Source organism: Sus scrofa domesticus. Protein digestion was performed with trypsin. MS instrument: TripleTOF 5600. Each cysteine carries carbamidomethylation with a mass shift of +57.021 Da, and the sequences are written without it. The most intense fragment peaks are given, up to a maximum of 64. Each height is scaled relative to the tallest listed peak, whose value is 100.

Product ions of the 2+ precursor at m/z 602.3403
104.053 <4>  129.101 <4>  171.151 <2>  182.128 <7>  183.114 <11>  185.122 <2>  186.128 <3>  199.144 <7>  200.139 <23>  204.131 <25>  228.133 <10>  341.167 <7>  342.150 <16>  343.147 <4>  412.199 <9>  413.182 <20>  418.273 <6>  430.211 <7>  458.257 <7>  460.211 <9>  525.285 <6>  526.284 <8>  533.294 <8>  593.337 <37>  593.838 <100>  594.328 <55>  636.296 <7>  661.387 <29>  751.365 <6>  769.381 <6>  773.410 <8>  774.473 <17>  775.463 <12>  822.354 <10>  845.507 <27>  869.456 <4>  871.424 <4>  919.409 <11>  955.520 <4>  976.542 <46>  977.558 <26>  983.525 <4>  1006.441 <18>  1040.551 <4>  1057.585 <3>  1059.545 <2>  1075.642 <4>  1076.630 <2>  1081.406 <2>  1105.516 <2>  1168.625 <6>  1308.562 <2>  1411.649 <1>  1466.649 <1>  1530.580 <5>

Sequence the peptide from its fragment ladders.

From precursor m/z 602.3403 and charge 2+, the neutral mass comes to 1202.666 Da.

The y ions, taken from the C-terminus, build up from water plus a proton (19.018):
y2 204.131: +185.113 = a gap that could be G + K
y4 418.273: +214.142 = a gap that could be L/I + T
y5 533.294: +115.021 = D
y6 661.387: +128.093 = K
y7 774.473: +113.086 = L/I
y8 845.507: +71.034 = A
y9 976.542: +131.035 = M
Taking the last y ion from MH+ leaves 227.13 = a gap that could be A + R, or L/I + N, or Q + V

Take a proton (1.007) as the start and read the b series from the N-terminus:
b2 228.133: +227.126 = a gap that could be A + R, or L/I + N, or Q + V
b4 430.211: +202.078 = a gap that could be A + M, or D + S, or T + T
b ion 1057.585: +627.374 = residues not identified by this step
How far from the last b ion to MH+ minus water? 128.08 = K

The complement of y 204.131 lies 57.04 from b 1057.585: G

What the steps support is [227.126]MALKD[214.142]GK; they leave the rest open. Leu and Ile weigh the same, so both are written L.

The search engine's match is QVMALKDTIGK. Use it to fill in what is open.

- QV: calculated 227.127, observed 227.126
- TI: calculated 214.132, observed 214.142
Calculated mass 1202.669 Da; observed 1202.666 Da.

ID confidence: 0.99
Assigned peaks: 104.053 imm. M; 129.101 y1-H2O; 200.139 a2; 204.131 y2; 228.133 b2; 341.167 b3-H2O; 342.150 b3-NH3; 412.199 b4-H2O; 413.182 b4-NH3; 418.273 y4; 430.211 b4; 458.257 internal-LKDT; 525.285 b5-H2O; 533.294 y5; 593.337 precursor-H2O 2+; 593.838 precursor-NH3 2+; 661.387 y6; 769.381 b7-NH3; 774.473 y7; 845.507 y8; 869.456 b8-H2O; 976.542 y9; 983.525 b9-NH3; 1040.551 b10-NH3; 1057.585 b10